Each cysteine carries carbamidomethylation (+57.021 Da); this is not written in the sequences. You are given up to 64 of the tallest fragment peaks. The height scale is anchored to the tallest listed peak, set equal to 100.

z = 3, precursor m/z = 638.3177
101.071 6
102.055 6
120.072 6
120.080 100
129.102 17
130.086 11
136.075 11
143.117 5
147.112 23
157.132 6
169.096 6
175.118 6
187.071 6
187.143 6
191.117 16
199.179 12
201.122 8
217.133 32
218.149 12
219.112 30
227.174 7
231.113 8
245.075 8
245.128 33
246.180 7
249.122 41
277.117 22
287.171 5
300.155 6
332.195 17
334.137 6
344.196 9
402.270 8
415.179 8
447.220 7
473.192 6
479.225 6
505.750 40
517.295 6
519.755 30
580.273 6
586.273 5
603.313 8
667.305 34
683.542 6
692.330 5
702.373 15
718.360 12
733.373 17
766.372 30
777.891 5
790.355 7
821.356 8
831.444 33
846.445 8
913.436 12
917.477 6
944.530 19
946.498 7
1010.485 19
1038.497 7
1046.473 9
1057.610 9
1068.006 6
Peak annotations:
y1 +K	147.112
y4 +QM[Oxidation]G	479.225
y5 +T	580.273
y6 +S	667.305
y7 +V	766.372
y8 +F	913.436
y9 +P	1010.485
y9++	505.750
b2 +EF	277.117
b7	790.355
y1-H2O	129.102
y1-NH3	130.086
y3-CH4SO	287.171
y3-NH3	334.137
y7-CH4SO	702.373
y9-CH4SO	946.498
a1	102.055
a2	249.122
int(PF-CO)	217.133
int(DE)	245.075
int(PF)	245.128
int(ELG)	300.155
int(PFV)	344.196
int(DELG)	415.179
imm Q	101.071
imm F	120.080
Sequences that fit: {"EFVDELGIPFVSTQM[Oxidation]GK": "confident, 99%"}
Mods: oxidation on M15; Calculated monoisotopic mass: 1911.9288 Da; Cleavages seen: 9 of 16; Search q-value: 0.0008; Precursor neutral mass: 1911.931 Da

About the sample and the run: The biological source of the sample is Marchantia polymorpha. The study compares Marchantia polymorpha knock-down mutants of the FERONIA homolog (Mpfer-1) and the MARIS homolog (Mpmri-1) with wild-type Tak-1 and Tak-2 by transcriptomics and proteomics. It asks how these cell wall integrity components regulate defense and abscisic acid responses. Sample details: run type: fraction series; material: thallus with rhizoids; pooled conditions: Tak-1, Tak-2, Mpfer-1, Mpmri-1; extract: strong cation exchange fractionation; fraction: SCX fraction 6. Proteins were cut into peptides with trypsin. MS2 spectra: HCD, acquired on Q Exactive Plus.